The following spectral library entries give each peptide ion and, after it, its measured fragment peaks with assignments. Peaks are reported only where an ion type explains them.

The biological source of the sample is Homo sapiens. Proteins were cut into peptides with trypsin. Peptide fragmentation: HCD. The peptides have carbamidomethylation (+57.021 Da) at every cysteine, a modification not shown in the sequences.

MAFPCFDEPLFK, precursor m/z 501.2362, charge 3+
-----
102.056 = 43 immonium E
104.054 = 32 immonium M
120.082 = 999 immonium F
129.103 = 117 y1-H2O
130.086 = 43 y1-NH3
133.044 = 82 immonium C(cam)
147.114 = 153 y1
175.091 = 23 a2
183.150 = 78 internal PL-CO
203.086 = 137 b2
211.144 = 40 internal PL
230.097 = 122 internal PC-CO
245.077 = 65 internal DE
258.091 = 171 internal PC
263.103 = 84 internal FD
294.182 = 186 y2
342.132 = 23 internal DEP
350.154 = 168 b3
405.158 = 33 internal FPC
407.266 = 32 y3
423.135 = 23 internal CFD
504.320 = 269 y4
520.187 = 89 internal PCFD
576.767 = 23 y9(2+)
607.236 = 98 b5
615.353 = 96 y5-H2O
633.359 = 90 y5
748.392 = 182 y6
895.454 = 90 y7
-----
Confidence: 0.99

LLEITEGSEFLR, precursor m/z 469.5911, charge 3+
-----
102.056 = 626 immonium E
120.081 = 880 immonium F
145.061 = 54 internal GS
158.093 = 110 y1-NH3
175.120 = 780 y1
187.072 = 44 internal EG
187.145 = 94 internal IT-CO
189.088 = 100 internal SE-CO
197.130 = 252 internal IT-H2O
199.071 = 130 internal SE-H2O
199.181 = 681 a2
203.103 = 108 internal TE-CO
213.088 = 127 internal TE-H2O
215.140 = 588 internal IT
217.083 = 138 internal SE
225.124 = 106 internal LE-H2O
227.176 = 459 b2
231.098 = 124 internal TE
243.135 = 363 internal LE
288.204 = 430 y2
345.682 = 53 y6-H2O(2+)
356.220 = 439 b3
418.248 = 75 y3-NH3
435.273 = 999 y3
546.306 = 166 y4-H2O
564.318 = 458 y4
651.347 = 237 y5
690.359 = 163 y6-H2O
708.370 = 590 y6
819.405 = 184 y7-H2O
837.409 = 152 y7
920.443 = 136 y8-H2O
938.455 = 105 y8
-----
Confidence: 0.99

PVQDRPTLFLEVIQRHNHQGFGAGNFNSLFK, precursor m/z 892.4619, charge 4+
-----
110.071 = 194 immonium H
120.081 = 683 immonium F
129.102 = 344 y1-H2O
130.086 = 236 y1-NH3
147.112 = 278 y1
169.133 = 374 a2
197.127 = 174 b2
201.123 = 849 internal SL
229.117 = 469 internal EV
294.180 = 456 y2
440.207 = 192 b4
454.251 = 180 b8(2+)
494.297 = 185 y4
527.786 = 302 b9(2+)
584.330 = 181 b10(2+)
596.315 = 220 b5
608.341 = 198 y5
648.848 = 458 b11(2+)
727.726 = 285 b18(3+)
755.402 = 159 y6
770.411 = 442 b19(3+)
789.420 = 216 b20(3+)
888.209 = 153 precursor-NH3(4+)
888.457 = 441 precursor-NH3(4+) 13C
888.706 = 405 precursor-NH3(4+) 13C2
897.001 = 289 b15(2+)
907.500 = 317 b8
926.466 = 400 y8
965.538 = 224 b16(2+)
997.504 = 212 y9
1022.562 = 355 b17(2+)
1023.056 = 579 b17(2+) 13C
1054.539 = 999 y10
1082.579 = 189 b18-NH3(2+)
1086.551 = 325 y19(2+)
1091.083 = 274 b18(2+)
1091.587 = 517 b18(2+) 13C
1201.598 = 312 y11
1258.623 = 677 y12
1296.685 = 371 b11
-----
Confidence: 0.99

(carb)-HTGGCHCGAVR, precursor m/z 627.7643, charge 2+
-----
133.043 = 66 immonium C(cam)
153.077 = 511 a1
158.093 = 62 y1-NH3
175.119 = 556 y1
181.072 = 482 b1
282.120 = 107 b2
289.097 = 73 internal CGA
396.163 = 74 b4
402.246 = 401 y4
458.698 = 62 y8(2+)
487.207 = 63 y9(2+)
537.732 = 138 y10(2+)
545.251 = 79 y5-NH3
562.277 = 518 y5
619.250 = 314 precursor-NH3(2+)
699.336 = 395 y6
859.368 = 164 y7
916.387 = 329 y8
956.390 = 80 y9-NH3
973.410 = 999 y9
1056.450 = 67 y10-H2O
1057.441 = 104 y10-NH3
1074.458 = 847 y10
-----
Confidence: 0.99